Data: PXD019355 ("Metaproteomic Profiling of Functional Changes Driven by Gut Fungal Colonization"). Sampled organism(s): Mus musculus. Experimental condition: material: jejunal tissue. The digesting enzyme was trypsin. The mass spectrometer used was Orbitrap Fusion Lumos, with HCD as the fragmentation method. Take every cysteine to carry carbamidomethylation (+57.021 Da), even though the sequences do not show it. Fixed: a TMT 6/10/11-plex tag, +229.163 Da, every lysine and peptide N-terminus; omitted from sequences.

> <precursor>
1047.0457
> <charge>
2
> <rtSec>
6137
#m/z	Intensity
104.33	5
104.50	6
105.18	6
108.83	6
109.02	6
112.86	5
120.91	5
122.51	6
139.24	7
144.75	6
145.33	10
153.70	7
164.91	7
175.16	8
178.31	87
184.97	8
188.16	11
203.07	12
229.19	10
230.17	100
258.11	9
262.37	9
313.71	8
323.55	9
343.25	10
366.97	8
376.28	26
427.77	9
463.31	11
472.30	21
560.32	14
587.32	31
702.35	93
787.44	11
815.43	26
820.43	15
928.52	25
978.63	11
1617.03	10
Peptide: LEDDILVMDDQNSK (0.99)
Formula: C83[13C]8H151N19[15N]2O32S | Theoretical neutral mass: 2092.0764 Da | Precursor error: +0.2 ppm | Intensity explained: 57% | Bond coverage: 9 of 13 | Species: Mus musculus | Precursor neutral mass: 2092.077 Da | Order not shown by the fragments: V7-D9, D10-N12
Annotation: intact tag (230.17), b1 (343.25), y1 (376.28), y2 (463.31), b2 (472.30), y3-NH3 (560.32), b3 (587.32), b4 (702.35), a5 (787.44), b5 (815.43), y5 (820.43), b6 (928.52)